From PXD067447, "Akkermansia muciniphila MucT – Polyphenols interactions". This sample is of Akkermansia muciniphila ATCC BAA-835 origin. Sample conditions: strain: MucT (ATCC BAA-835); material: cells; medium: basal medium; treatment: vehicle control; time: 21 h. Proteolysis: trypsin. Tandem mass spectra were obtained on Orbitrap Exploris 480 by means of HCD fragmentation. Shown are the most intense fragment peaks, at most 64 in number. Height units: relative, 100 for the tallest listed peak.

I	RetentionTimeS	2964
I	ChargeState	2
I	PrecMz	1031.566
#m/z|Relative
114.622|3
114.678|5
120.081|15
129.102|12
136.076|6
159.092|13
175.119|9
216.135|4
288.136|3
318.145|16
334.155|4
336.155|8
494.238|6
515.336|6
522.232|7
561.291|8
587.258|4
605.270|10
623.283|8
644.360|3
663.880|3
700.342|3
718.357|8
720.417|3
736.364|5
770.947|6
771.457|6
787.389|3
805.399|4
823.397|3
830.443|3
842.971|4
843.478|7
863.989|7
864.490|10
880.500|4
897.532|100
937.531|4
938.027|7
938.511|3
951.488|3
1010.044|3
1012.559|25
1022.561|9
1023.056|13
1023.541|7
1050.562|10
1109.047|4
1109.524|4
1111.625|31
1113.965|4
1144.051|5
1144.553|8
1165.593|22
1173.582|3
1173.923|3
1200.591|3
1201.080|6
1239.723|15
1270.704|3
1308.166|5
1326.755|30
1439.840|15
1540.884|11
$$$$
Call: TSFWTLSKVDPWVNLLR (99%)
PTMs: none | Chemical formula: C98H148N24O25 | Calculated mass: 2061.1047 Da | Species: Akkermansia muciniphila
Peak identities:
120.081  Imm-F
159.092  Imm-W
175.119  y1
216.135  int(SK)
288.136  int(WT)
318.145  b3-H2O
334.155  int(FW)
336.155  b3
494.238  a4
515.336  y4
522.232  b4
605.270  b5-H2O
623.283  b5
663.880  y11(2+)
718.357  b6-H2O
720.417  y12(2+)
736.364  b6
770.947  y13(2+)
823.397  b7
863.989  y14(2+)
864.490  y14(2+) M+1
880.500  y7-NH3
897.532  y7
937.531  y15(2+)
938.027  y15(2+) M+1
951.488  b8
1012.559  y8
1022.561  precursor-H2O(2+)
1023.056  precursor-NH3(2+)
1050.562  b9
1111.625  y9
1165.593  b10
1239.723  y10
1326.755  y11
1439.840  y12
1540.884  y13